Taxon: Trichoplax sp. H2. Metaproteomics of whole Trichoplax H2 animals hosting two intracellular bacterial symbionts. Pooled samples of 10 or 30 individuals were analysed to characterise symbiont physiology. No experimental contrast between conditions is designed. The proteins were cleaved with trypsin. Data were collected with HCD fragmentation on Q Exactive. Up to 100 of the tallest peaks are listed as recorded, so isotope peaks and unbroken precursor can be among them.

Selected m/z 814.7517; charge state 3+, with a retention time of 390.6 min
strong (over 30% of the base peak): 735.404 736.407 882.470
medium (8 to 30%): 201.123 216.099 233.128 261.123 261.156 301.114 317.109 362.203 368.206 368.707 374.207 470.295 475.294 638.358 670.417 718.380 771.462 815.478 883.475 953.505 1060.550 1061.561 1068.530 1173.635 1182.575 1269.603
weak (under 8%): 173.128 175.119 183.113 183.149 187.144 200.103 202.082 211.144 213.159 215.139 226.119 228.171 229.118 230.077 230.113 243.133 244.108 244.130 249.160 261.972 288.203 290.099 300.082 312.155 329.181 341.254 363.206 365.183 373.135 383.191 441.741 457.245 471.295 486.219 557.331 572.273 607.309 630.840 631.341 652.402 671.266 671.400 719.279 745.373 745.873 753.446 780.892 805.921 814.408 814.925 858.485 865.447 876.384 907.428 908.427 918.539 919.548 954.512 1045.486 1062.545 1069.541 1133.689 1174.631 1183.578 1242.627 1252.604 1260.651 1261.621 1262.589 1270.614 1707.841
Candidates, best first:
1) KVLESLTSSDLSNDAFPYLTNK (high)
PTMs: none | Formula: C108H172N26O38 | Theoretical neutral mass: 2441.2326 Da | Precursor mass error: +0.3 ppm | Matched intensity: 82% | Bonds covered: 18 of 21 | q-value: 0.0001 | Source protein: Sarcosine dehydrogenase, mitochondrial (TRIADDRAFT_53512, B3RPF1) | Position in protein: 756-777 | Residues whose order the peaks leave open: K1-V2, S9-D10, N21-K22
What each peak is: 735.404 y6, 882.470 y7, 736.407 y6 isotope, 1060.550 b10, 362.203 y3, 953.505 y8, 368.206 y6^2, 261.156 y2, 201.123 int(SL), 261.123 int(PY), 475.294 y4, 233.128 int(PY-28), 771.462 b7, 1061.561 b10 isotope, 670.417 b6, 1173.635 b11, 470.295 b4, 883.475 y7 isotope, 1269.603 y11, 1068.530 y9, 317.109 int(SND), 638.358 y5, 374.207 int(PYL), 301.114 int(NDA), 1182.575 y10, 368.707 y6^2 isotope, 216.099 int(TN), 718.380 y6-17, 230.077 int(ND), 1174.631 b11 isotope, 187.144 int(LT-28), 471.295 b4 isotope, 341.254 b3, 954.512 y8 isotope, 215.139 int(LT), 1183.578 y10 isotope, 745.373 b14^2, 1069.541 y9 isotope, 202.082 int(SN), 745.873 b14^2 isotope, 557.331 b5, 363.206 y3 isotope, 441.741 y7^2, 290.099 int(SSD), 183.113 int(SL-18), 631.341 b12^2 isotope, 1270.614 y11 isotope, 229.118 int(DL), 858.485 b8, 243.133 int(LE), 865.447 y7-17, 244.130 y2-17, 1260.651 b12, 753.446 b7-18, 780.892 b15^2, 173.128 int(SL-28), 228.171 b2, 1707.841 b16, 1252.604 y11-17, 213.159 int(VL), 211.144 b2-17, 630.840 b12^2, 652.402 b6-18, 329.181 int(LTN)